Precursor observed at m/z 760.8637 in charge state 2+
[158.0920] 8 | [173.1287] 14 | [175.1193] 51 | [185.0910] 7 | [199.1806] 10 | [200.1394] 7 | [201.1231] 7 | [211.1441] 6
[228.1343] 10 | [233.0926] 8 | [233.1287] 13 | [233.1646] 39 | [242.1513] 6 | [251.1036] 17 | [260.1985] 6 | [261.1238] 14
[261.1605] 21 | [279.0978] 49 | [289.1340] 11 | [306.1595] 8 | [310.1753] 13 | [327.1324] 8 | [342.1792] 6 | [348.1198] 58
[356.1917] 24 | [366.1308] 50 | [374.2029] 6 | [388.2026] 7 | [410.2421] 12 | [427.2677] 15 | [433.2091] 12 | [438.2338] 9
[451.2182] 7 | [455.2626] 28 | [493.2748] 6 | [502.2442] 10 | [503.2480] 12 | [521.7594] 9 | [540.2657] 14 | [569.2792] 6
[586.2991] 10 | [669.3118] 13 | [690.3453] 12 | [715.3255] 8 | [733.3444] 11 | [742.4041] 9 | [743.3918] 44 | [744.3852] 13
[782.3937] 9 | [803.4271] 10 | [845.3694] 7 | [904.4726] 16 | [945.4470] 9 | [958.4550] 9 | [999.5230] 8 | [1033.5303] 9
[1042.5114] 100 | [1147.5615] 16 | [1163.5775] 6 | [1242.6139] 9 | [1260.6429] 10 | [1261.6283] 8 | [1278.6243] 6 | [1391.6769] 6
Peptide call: YDSIPYIETEYK (99%)
PTMs: none
Chemical formula: C71H101N13O24
Mass error: +3.0 ppm
Intensity explained: 38%
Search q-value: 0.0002
Measured neutral mass: 1519.713 Da
Identified fragments:
- y8, 1042.51
- b3-H2O, 348.12
- b3, 366.13
- b2, 279.10
- a2, 251.10
- y4, 540.27
- y2, 310.18
- y5, 669.31
- int(PYIE), 503.25
- int(PYIETE), 733.34
- y10, 1242.61
- y8++, 521.76
- y7, 945.45
- y6, 782.39
Likely co-fragmented peptide: FIINETIDNSNIK, charge 2, m/z 760.91; its peaks: y2 260.20, b2 261.16, y6 690.35, y7 803.43, y8 904.47, b10 1147.56, y11 1260.64

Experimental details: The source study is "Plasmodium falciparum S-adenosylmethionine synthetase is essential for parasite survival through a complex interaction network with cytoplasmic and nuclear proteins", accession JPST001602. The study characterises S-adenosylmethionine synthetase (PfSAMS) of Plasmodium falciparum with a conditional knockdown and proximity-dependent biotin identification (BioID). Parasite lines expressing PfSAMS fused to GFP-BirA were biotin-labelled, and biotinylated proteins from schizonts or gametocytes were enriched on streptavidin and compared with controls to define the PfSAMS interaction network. The proteins were cleaved with trypsin. Fragment ions were generated by HCD.